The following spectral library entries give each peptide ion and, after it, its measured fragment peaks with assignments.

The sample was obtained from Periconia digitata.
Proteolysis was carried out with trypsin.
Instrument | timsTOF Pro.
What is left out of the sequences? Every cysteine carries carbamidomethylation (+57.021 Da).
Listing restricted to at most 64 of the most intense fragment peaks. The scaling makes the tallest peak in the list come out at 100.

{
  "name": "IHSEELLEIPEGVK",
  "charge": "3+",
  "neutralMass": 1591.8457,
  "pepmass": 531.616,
  "peakList": [[265.148, 3.13, "y5(2+)"], [284.122, 6.09, "int PEG"], [303.199, 2.84, "y3"], [332.921, 1.68], [333.198, 2.54], [338.181, 3.02, "b3"], [340.654, 2.24], [342.188, 2.14], [355.191, 2.45], [383.184, 3.85], [397.719, 3.03], [411.718, 2.04, "b7(2+)"], [414.232, 1.88, "y4-H2O"], [435.135, 1.90], [465.183, 2.11], [467.220, 1.71, "b4"], [483.189, 3.42], [493.279, 1.93], [501.280, 1.81], [506.670, 1.87], [517.148, 5.17], [518.776, 2.01], [526.241, 2.30], [529.291, 86.23, "y5"], [552.336, 1.64], [568.263, 8.20], [572.284, 2.41], [596.148, 1.79], [596.264, 44.07, "b5"], [615.302, 2.56], [621.276, 2.07], [624.253, 3.08], [624.371, 4.98, "y6-H2O"], [642.376, 40.72, "y6"], [672.712, 2.36], [673.368, 4.26], [674.313, 1.82], [675.215, 2.16], [681.349, 11.16, "a6"], [691.338, 14.92, "b6-H2O"], [701.323, 2.35], [709.346, 100.00, "b6"], [709.493, 2.65], [753.404, 7.42, "y7-H2O"], [755.423, 1.72], [762.702, 1.76], [771.419, 74.95, "y7"], [794.327, 3.10], [794.425, 4.10], [822.428, 32.74, "b7"], [838.397, 6.15], [866.441, 1.97], [884.507, 18.23, "y8"], [886.564, 3.80], [915.402, 1.85], [918.402, 2.30], [923.474, 2.76, "a8"], [934.473, 4.97], [951.472, 67.53, "b8"], [959.232, 1.82], [998.592, 2.31], [1061.138, 1.83], [1063.334, 3.50], [1101.449, 1.87]]
}
ID confidence: 99%

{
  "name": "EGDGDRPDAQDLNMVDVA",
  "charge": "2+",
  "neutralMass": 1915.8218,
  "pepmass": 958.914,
  "peakList": [[481.268, 1.25], [630.247, 4.89, "b6"], [648.300, 3.45, "y6"], [674.764, 1.07], [688.289, 1.03], [719.310, 1.28], [739.355, 1.11], [749.300, 3.32, "b14-NH3(2+)"], [754.342, 1.09], [757.813, 5.47, "b14(2+)"], [762.336, 1.18], [775.328, 1.12], [793.844, 1.00], [798.333, 3.53, "b15-H2O(2+)"], [800.329, 1.87], [807.839, 2.40], [842.321, 1.27, "b8"], [843.315, 2.61], [855.855, 3.29, "b16-H2O(2+)"], [864.851, 9.94, "b16(2+)"], [867.867, 1.59], [900.888, 1.10], [906.389, 4.48], [914.889, 6.35], [915.379, 1.02], [935.425, 1.13], [940.846, 1.11], [950.421, 2.10, "precursor-NH3(2+)"], [1023.401, 1.43, "b10-H2O"], [1029.401, 1.09], [1041.417, 1.08, "b10"], [1092.805, 1.42], [1298.131, 1.55], [1383.554, 4.39, "b13"], [1486.617, 2.33], [1568.640, 1.90], [1613.667, 14.07, "b15"], [1729.720, 18.69], [1799.765, 4.95, "a17"], [1809.745, 3.69, "b17-H2O"], [1827.767, 12.66, "b17"], [1916.820, 100.00, "precursor"]]
}
ID confidence: 99%